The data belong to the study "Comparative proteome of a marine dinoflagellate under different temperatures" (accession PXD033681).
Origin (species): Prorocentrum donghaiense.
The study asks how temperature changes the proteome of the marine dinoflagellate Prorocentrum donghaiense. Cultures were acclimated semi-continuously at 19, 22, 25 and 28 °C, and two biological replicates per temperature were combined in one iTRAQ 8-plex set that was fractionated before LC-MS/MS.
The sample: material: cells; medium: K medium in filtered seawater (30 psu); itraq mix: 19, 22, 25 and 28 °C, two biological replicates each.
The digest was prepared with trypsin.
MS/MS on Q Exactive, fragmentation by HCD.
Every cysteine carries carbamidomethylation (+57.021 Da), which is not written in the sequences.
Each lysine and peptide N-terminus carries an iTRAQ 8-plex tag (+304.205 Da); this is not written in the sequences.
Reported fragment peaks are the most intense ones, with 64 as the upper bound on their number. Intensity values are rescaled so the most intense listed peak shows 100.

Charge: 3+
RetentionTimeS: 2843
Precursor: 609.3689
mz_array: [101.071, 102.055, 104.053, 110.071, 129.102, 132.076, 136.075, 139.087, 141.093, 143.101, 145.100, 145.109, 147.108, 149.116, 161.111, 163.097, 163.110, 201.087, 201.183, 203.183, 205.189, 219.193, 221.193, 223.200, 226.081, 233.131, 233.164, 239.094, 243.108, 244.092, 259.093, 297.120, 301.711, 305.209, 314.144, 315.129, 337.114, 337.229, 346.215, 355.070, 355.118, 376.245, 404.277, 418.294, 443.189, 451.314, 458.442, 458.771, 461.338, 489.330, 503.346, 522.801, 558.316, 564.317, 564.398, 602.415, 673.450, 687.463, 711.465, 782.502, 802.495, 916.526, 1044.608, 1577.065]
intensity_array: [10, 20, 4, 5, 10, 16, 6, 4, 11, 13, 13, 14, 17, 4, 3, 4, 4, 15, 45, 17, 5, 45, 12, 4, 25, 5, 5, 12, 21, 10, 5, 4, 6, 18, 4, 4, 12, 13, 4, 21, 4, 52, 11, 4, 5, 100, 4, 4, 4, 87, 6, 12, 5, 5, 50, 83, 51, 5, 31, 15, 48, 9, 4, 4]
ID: ALLAENQAFLK
Conf.: very high, 99%
Competing matches: none in contention
Modifications: only the fixed ones
Elemental formula: C70[13C]14H140N20[15N]2O22
Intensity explained: 62%
Bonds covered: 10 of 10
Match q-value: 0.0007
Protein match: Uncharacterized protein (PCOR1329_LOCUS60932, A0ABN9VT98)
Protein positions: 370-380
Fragment matches: 101.071 is imm Q | 102.055 is imm E | 201.087 is internal AE | 226.081 is internal EN-H2O | 243.108 is internal NQ | 244.092 is internal EN | 297.120 is internal AEN-H2O | 305.209 is intact tag | 314.144 is internal NQA | 315.129 is internal AEN | 376.245 is b1+ | 451.314 is y1+ | 461.338 is a2+ | 489.330 is b2+ | 564.398 is y2+ | 602.415 is b3+ | 673.450 is b4+ | 711.465 is y3+ | 782.502 is y4+ | 802.495 is b5+ | 916.526 is b6+